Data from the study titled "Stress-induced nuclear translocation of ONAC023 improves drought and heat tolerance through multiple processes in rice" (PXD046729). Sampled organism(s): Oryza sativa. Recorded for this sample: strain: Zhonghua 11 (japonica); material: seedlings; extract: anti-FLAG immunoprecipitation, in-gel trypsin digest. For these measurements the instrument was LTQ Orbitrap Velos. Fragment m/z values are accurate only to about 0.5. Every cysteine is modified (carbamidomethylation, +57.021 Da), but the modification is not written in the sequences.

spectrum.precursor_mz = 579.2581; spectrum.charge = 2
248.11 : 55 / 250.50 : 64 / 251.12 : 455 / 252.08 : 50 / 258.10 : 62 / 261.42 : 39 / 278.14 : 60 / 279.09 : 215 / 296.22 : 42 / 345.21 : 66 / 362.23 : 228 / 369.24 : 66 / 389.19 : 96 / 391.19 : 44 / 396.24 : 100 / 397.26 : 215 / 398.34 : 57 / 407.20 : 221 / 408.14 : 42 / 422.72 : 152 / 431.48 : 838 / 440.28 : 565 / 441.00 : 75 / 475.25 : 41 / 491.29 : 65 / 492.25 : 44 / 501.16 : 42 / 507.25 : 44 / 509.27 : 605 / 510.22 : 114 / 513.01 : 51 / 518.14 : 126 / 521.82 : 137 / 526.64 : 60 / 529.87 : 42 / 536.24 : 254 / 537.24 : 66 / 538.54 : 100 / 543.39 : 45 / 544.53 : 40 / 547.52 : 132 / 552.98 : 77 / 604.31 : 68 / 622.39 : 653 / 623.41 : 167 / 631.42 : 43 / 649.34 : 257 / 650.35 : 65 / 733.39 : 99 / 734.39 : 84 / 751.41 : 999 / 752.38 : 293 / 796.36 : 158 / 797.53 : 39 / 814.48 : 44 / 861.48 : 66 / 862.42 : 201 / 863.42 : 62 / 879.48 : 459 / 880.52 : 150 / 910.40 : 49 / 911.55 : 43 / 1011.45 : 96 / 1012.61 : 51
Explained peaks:
| m/z | ion |
|---|---|
| 278.14 | y2 |
| 407.20 | y3 |
| 622.39 | y5 |
| 879.48 | y7 |
| 440.28 | y7^2 |
| 279.09 | b2 |
| 408.14 | b3 |
| 536.24 | b4 |
| 751.41 | b6 |
| 389.19 | y3-H2O |
| 604.31 | y5-H2O |
| 861.48 | y7-H2O |
| 518.14 | b4-H2O |
| 251.12 | a2 |
| 733.39 | b6-H2O or y6-NH3 |
| 862.42 | b7-H2O or y7-NH3 |
| 537.24 | b4 isotope |
| 623.41 | y5 isotope |
| 752.38 | b6 isotope |
| 880.52 | y7 isotope |
Possible sequences:
  MM[Oxidation]EQSKEKM [moderate]
  M[Oxidation]MEQSKEKM [very low]
Localization is not certain.